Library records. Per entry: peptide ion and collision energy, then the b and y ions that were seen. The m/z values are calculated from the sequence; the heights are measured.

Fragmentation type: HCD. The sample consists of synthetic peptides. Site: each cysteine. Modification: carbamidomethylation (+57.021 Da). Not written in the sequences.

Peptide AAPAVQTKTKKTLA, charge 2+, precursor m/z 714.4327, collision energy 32
240.134, 110 <b3> / 311.171, 153 <b4> / 432.282, 112 <y4> / 559.351, 114 <y10^2>
562.843, 92 <b11^2> / 613.367, 87 <b12^2> / 643.396, 999 <y12^2> / 669.909, 126 <b13^2>
890.567, 170 <y8> / 1018.626, 123 <y9>

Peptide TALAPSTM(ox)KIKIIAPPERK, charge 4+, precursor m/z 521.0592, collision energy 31
147.113, 57 <y1> / 152.111, 6 <y2^2> / 173.092, 701 <b2> / 265.158, 17 <y4^2>
286.176, 305 <b3> / 303.214, 34 <y2> / 313.685, 498 <y5^2> / 349.203, 86 <y6^2>
357.213, 78 <b4> / 405.745, 28 <y7^2> / 432.257, 92 <y3> / 462.287, 47 <y8^2>
514.313, 14 <y13^3> / 526.335, 31 <y9^2> / 529.309, 313 <y4> / 543.324, 40 <y14^3>
575.675, 999 <y15^3> / 579.831, 13 <b11^2> / 582.877, 17 <y10^2> / 593.674, 18 <b17^3>
599.354, 314 <y16^3> / 626.362, 798 <y5> / 637.048, 101 <y17^3> / 660.727, 23 <y18^3>
697.399, 325 <y6> / 720.442, 19 <y12^2> / 770.966, 37 <y13^2> / 810.483, 148 <y7>
814.482, 88 <y14^2> / 863.008, 262 <y15^2> / 898.527, 35 <y16^2> / 923.567, 48 <y8>
1051.662, 16 <y9>

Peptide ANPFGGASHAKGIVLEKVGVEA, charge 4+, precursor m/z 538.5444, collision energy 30
186.087, 444 <b2> / 219.098, 41 <y2> / 283.140, 12 <b3> / 422.742, 31 <y8^2>
430.208, 28 <b4> / 472.277, 26 <y9^2> / 474.256, 30 <y5> / 474.261, 30 <b15^3>
574.656, 120 <y18^3> / 602.351, 82 <y6> / 621.377, 34 <y12^2> / 623.679, 122 <y19^3>
656.030, 999 <y20^3> / 656.895, 42 <y13^2> / 725.425, 44 <y14^2> / 731.393, 170 <y7>
804.459, 23 <y16^2> / 832.970, 25 <y17^2> / 844.477, 214 <y8> / 861.481, 442 <y18^2>
935.015, 180 <y19^2> / 943.546, 80 <y9> / 1113.651, 39 <y11>

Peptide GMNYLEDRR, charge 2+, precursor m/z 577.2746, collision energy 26
175.119, 254 <y1> / 189.069, 30 <b2> / 303.112, 123 <b3> / 331.220, 999 <y2>
426.222, 62 <y6^2> / 446.247, 92 <y3> / 466.175, 117 <b4> / 483.244, 136 <y7^2>
548.764, 22 <y8^2> / 579.260, 102 <b5> / 708.302, 74 <b6> / 823.329, 268 <b7>

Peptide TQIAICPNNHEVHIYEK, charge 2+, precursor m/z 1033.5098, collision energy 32
147.113, 50 <y1> / 230.114, 999 <b2> / 276.155, 85 <y2> / 343.198, 428 <b3>
414.235, 549 <b4> / 439.219, 286 <y3> / 527.319, 104 <b5> / 552.303, 128 <y4>
689.362, 165 <y5> / 690.339, 151 <y11^2> / 757.862, 82 <b13^2> / 770.354, 105 <y12^2>
788.430, 51 <y6> / 826.896, 45 <y13^2> / 862.415, 84 <y14^2> / 917.473, 44 <y7>
918.957, 76 <y15^2> / 1054.532, 88 <y8> / 1168.575, 39 <y9> / 1282.617, 40 <y10>
1377.658, 59 <b12> / 1379.670, 466 <y11> / 1514.717, 62 <b13> / 1539.701, 277 <y12>
1652.785, 118 <y13> / 1723.822, 88 <y14>

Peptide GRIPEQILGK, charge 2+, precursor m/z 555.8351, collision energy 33
147.113, 303 <y1> / 204.134, 937 <y2> / 214.130, 106 <b2> / 277.158, 45 <b5^2>
317.218, 483 <y3> / 327.214, 108 <b3> / 341.188, 305 <b6^2> / 392.732, 33 <y7^2>
397.730, 147 <b7^2> / 430.302, 74 <y4> / 454.272, 19 <b8^2> / 482.782, 10 <b9^2>
553.309, 310 <b5> / 558.361, 41 <y5> / 681.368, 999 <b6> / 687.404, 19 <y6>
784.456, 150 <y7> / 794.452, 934 <b7> / 897.540, 72 <y8> / 907.536, 647 <b8>
964.557, 316 <b9>

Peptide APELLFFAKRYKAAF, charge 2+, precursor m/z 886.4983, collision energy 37
166.086, 77 <y1> / 169.097, 448 <b2> / 298.140, 999 <b3> / 411.224, 418 <b4>
436.255, 62 <y4> / 524.308, 135 <b5> / 551.314, 32 <y9^2> / 599.319, 25 <y5>
624.848, 38 <y10^2> / 671.376, 77 <b6> / 681.390, 26 <y11^2> / 732.922, 55 <b12^2>
737.932, 40 <y12^2> / 755.420, 135 <y6> / 768.440, 77 <b13^2> / 803.959, 32 <b14^2>
850.980, 57 <y14^2> / 883.515, 177 <y7> / 954.552, 425 <y8> / 1101.620, 744 <y9>
1248.689, 905 <y10> / 1361.773, 473 <y11> / 1474.857, 149 <y12> / 1603.900, 113 <y13>

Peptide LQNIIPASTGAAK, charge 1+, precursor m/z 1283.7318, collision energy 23
346.208, 11 <y4> / 356.193, 18 <b3> / 447.256, 25 <y5> / 469.277, 121 <b4>
534.288, 65 <y6> / 582.361, 93 <b5> / 679.414, 18 <b6> / 702.378, 999 <y8>
750.451, 17 <b7> / 815.462, 102 <y9> / 837.483, 31 <b8> / 928.546, 28 <y10>
938.531, 49 <b9> / 995.552, 12 <b10> / 1042.589, 71 <y11> / 1066.589, 78 <b11>
1137.626, 108 <b12>

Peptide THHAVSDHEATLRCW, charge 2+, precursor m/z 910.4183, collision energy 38
239.114, 728 <b2> / 365.128, 94 <y2> / 376.173, 509 <b3> / 447.210, 171 <b4>
521.229, 159 <y3> / 634.313, 104 <y4> / 735.361, 94 <y5> / 748.337, 56 <b7>
791.365, 183 <y13^2> / 806.398, 295 <y6> / 935.440, 174 <y7> / 1072.499, 999 <y8>
1187.526, 164 <y9> / 1274.558, 363 <y10> / 1373.627, 279 <y11> / 1444.664, 284 <y12>
1581.723, 128 <y13>

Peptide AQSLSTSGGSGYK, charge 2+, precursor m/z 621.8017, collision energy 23
147.113, 46 <y1> / 200.103, 999 <b2> / 287.135, 270 <b3> / 400.219, 121 <b4>
487.251, 127 <b5> / 568.273, 182 <y6> / 586.283, 89 <y12^2> / 756.352, 234 <y8>
789.374, 65 <b9> / 843.384, 657 <y9> / 956.468, 199 <y10> / 1043.500, 884 <y11>

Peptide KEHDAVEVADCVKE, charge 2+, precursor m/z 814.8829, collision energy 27
258.145, 104 <b2> / 276.155, 987 <y2> / 375.224, 139 <y3> / 395.204, 247 <b3>
454.727, 61 <b8^2> / 490.246, 102 <b9^2> / 510.231, 342 <b4> / 535.254, 345 <y4>
547.759, 112 <b10^2> / 581.268, 194 <b5> / 627.775, 341 <b11^2> / 650.281, 196 <y5>
677.309, 324 <b12^2> / 680.336, 352 <b6> / 686.314, 999 <y12^2> / 721.319, 319 <y6>
741.356, 509 <b13^2> / 750.835, 330 <y13^2> / 809.379, 270 <b7> / 820.387, 215 <y7>
908.447, 292 <b8> / 949.430, 360 <y8> / 979.484, 197 <b9> / 1048.498, 203 <y9>
1094.511, 306 <b10> / 1119.535, 261 <y10> / 1234.562, 228 <y11> / 1254.542, 178 <b11>
1353.610, 377 <b12> / 1371.621, 101 <y12>

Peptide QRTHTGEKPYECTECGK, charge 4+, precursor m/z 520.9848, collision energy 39
147.113, 375 <y1> / 204.134, 513 <y2> / 262.140, 232 <b4^2> / 285.167, 135 <b2>
341.175, 129 <b6^2> / 364.165, 999 <y3> / 386.215, 214 <b3> / 405.696, 245 <b7^2>
493.208, 461 <y4> / 523.274, 515 <b4> / 594.255, 696 <y5> / 664.323, 155 <b11^2>
754.286, 543 <y6> / 779.829, 189 <y13^2> / 810.385, 372 <b7> / 883.328, 290 <y7>
1046.392, 159 <y8> / 1143.445, 416 <y9>

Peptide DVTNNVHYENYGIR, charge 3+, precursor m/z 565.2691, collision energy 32
175.119, 80 <y1> / 215.103, 291 <b2> / 288.203, 20 <y2> / 316.150, 26 <b3>
345.224, 80 <y3> / 457.722, 11 <y7^2> / 508.288, 54 <y4> / 526.251, 346 <y8^2>
575.786, 104 <y9^2> / 622.331, 134 <y5> / 632.807, 142 <y10^2> / 689.829, 216 <y11^2>
740.352, 999 <y12^2> / 751.373, 236 <y6> / 914.437, 522 <y7> / 1051.496, 529 <y8>
1150.564, 69 <y9> / 1264.607, 24 <y10>

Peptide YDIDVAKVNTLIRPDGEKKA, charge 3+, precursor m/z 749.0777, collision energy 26
218.150, 932 <y2> / 279.098, 578 <b2> / 346.245, 478 <y3> / 392.182, 136 <b3>
507.209, 428 <b4> / 532.309, 268 <y5> / 606.277, 255 <b5> / 671.378, 215 <y12^2>
677.314, 79 <b6> / 720.912, 429 <y13^2> / 751.422, 126 <b13^2> / 784.960, 500 <y14^2>
820.478, 990 <y15^2> / 857.462, 331 <b15^2> / 870.012, 293 <y16^2> / 904.477, 101 <b8>
927.526, 658 <y17^2> / 950.494, 511 <b17^2> / 984.068, 235 <y18^2> / 1014.542, 999 <b18^2>
1041.581, 127 <y19^2>